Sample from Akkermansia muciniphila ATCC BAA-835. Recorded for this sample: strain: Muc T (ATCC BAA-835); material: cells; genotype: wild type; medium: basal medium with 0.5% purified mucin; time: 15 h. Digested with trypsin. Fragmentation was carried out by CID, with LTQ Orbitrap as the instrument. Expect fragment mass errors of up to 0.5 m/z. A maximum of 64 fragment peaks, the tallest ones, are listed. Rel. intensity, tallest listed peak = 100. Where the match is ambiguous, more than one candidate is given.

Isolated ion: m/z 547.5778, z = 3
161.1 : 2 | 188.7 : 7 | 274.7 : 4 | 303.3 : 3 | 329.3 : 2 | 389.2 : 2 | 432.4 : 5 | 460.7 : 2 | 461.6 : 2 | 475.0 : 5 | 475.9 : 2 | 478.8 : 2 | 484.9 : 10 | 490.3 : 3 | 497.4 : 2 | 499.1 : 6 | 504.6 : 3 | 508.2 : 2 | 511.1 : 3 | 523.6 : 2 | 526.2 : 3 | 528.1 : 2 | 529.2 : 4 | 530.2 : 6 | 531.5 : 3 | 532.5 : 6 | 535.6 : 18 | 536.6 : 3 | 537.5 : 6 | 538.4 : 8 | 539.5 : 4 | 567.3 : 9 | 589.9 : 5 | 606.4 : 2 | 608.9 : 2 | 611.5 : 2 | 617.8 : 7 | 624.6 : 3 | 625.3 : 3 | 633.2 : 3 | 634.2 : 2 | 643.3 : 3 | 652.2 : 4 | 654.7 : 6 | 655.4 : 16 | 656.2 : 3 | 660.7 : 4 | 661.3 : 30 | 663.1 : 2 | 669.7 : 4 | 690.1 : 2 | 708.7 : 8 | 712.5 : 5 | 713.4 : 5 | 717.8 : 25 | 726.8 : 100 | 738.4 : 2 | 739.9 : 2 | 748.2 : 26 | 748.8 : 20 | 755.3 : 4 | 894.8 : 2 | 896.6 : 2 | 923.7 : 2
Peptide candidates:
#1 GMMSTIHSYTNDQR [0.99]
PTMs: none
Monoisotopic mass: 1639.7083 Da
Mass error: +2.0 ppm
Share of listed intensity explained: 43%
Bonds covered: 5 of 13
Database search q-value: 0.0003
Organism: Akkermansia muciniphila
Precursor neutral mass: 1639.712 Da
Order not fixed by the main ion series: G1-M2, I6-Y9, T10-R14
Peak identities:
m/z 633.2: y5
m/z 567.3: y9 2+
m/z 617.8: y10 2+
m/z 661.3: y11 2+
m/z 726.8: y12 2+
m/z 484.9: y12 3+
m/z 508.2: b5
m/z 717.8: y12-H2O 2+
m/z 389.2: b4-H2O
m/z 161.1: a2